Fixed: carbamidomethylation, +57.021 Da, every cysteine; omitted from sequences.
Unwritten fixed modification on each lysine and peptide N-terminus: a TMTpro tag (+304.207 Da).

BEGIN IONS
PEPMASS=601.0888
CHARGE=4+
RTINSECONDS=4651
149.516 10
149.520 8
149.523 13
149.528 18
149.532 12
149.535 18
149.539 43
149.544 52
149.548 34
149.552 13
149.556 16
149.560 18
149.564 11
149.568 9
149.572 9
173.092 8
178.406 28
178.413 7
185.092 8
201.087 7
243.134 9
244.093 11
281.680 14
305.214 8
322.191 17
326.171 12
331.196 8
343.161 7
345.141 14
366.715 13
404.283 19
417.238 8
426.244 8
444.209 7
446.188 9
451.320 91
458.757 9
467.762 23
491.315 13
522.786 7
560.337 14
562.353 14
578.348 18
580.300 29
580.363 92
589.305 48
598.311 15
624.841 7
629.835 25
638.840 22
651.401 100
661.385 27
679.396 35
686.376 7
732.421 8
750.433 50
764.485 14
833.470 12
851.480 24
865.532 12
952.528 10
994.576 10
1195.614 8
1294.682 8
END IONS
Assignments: 173.09 -> int(TA), 201.09 -> int(AE), 243.13 -> int(IE), 244.09 -> int(QD), 281.68 -> y2-H2O^2, 305.21 -> whole tag, 343.16 -> int(QDV), 345.14 -> int(TQD), 404.28 -> b1, 444.21 -> int(TQDV), 446.19 -> int(TTQD), 451.32 -> y1, 491.32 -> b2, 560.34 -> b3-H2O, 562.35 -> y2-H2O, 578.35 -> b3, 580.36 -> y2, 651.40 -> y3, 661.39 -> y9^2, 679.40 -> b4, 732.42 -> b5-H2O, 750.43 -> b5, 764.49 -> y4, 833.47 -> b6-H2O, 851.48 -> b6, 865.53 -> y5, 952.53 -> b7, 994.58 -> y6, 1195.61 -> b9, 1294.68 -> b10
Potential peptides:
1) VSSTATTQDVIETLAEK (firm, 99%)
Elemental formula: C91[13C]14H179N21[15N]4O37; Precursor mass error: +0.7 ppm; Backbone bonds with an ion: 16 of 16; Taxon: Homo sapiens; Residues the ladder does not order: none

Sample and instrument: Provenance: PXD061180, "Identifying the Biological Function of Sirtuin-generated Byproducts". The origin of the sample is Homo sapiens. Conditions of this sample: strain: HCT116; material: cell lysate; extract: soluble fraction after 48-58 °C heat gradient; multiplexed treatments: water control, O-acetyl-ADP-ribose, ADP-ribose, nicotinamide, NAD, AMP (1 mM each). Digest: trypsin. Data were collected with HCD fragmentation on Orbitrap Fusion Lumos.